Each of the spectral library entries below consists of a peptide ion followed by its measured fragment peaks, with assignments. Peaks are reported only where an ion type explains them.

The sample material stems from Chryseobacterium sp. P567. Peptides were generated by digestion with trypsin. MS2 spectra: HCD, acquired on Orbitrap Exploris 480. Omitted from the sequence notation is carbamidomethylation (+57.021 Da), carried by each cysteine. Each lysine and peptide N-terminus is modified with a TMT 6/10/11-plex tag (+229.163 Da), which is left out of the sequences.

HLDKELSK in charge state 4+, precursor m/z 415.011
(110.071) 263 <imm H>
(184.118) 87 <b1++>
(230.170) 999 <intact tag>
(298.174) 540 <b3++>
(318.204) 210 <b4+++>
(339.235) 67 <a1+>
(361.219) 237 <b5+++>
(367.229) 447 <b1+>
(376.276) 699 <y1+>
(463.308) 724 <y2+>
(476.803) 216 <b4++>
(487.308) 108 <internal-KE>
(531.850) 79 <y5++>
(541.324) 365 <b5++>
(576.392) 175 <y3+>
(589.364) 116 <y6++>
(595.339) 82 <b3+>
Posterior probability: 99%